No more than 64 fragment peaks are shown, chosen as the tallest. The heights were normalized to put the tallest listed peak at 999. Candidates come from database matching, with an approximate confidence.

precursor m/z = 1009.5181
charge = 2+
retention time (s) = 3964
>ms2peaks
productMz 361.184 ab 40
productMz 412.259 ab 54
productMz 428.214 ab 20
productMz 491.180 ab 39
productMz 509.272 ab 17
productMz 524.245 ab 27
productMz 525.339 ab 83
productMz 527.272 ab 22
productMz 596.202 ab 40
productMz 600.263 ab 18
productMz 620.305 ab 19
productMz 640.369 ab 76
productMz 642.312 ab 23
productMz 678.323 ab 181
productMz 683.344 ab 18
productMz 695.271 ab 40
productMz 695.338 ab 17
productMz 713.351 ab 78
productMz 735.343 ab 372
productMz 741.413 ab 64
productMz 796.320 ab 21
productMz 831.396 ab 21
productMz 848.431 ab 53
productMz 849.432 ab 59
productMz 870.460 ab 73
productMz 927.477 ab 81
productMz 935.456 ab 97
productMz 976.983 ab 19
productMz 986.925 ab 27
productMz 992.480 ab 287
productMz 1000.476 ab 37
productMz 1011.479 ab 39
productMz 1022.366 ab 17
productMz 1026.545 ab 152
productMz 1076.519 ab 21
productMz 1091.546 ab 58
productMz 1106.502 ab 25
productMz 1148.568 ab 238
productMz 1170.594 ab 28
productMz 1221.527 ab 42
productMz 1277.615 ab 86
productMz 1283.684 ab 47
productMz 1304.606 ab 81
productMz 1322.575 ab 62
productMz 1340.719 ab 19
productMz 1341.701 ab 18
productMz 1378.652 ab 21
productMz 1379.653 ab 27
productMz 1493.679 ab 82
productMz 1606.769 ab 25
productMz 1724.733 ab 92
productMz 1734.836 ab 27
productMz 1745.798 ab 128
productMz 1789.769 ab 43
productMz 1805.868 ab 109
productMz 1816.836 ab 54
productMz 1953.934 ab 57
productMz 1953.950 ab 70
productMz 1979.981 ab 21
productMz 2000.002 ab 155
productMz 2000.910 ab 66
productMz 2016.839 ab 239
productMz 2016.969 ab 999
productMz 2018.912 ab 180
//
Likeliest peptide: LVAQLDTEGVGSLGPGYEGR, 0.99
PTMs: none; Elemental formula: C87H140N24O31; Precursor mass error: +5.0 ppm; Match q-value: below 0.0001; From protein: Immunoglobulin superfamily member 8 (IGSF8, Q969P0); Position in protein: 358-377; Protein's organism: Homo sapiens; Precursor neutral mass: 2017.022 Da; Stretches of unproven order: L1-V2, P15-G16, E18-R20
Interpreted peaks: 361.184 y3 | 412.259 b4 | 428.214 int(AQLD) | 524.245 y4 | 525.339 b5 | 640.369 b6 | 678.323 y6 | 735.343 y7 | 741.413 b7 | 831.396 y8-NH3 | 848.431 y8 | 870.460 b8 | 927.477 b9 | 935.456 y9 | 992.480 y10 | 1026.545 b10 | 1091.546 y11 | 1148.568 y12 | 1170.594 b12 | 1277.615 y13 | 1283.684 b13 | 1340.719 b14 | 1378.652 y14 | 1379.653 y14 iso1 | 1493.679 y15 | 1606.769 y16 | 1734.836 y17 | 1805.868 y18

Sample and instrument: Sample organism: Homo sapiens. Experimental condition: material: cerebral cortex; clinical group: Alzheimer disease; extract: sarkosyl-insoluble fraction. Cleaved with trypsin. MS instrument: timsTOF Pro.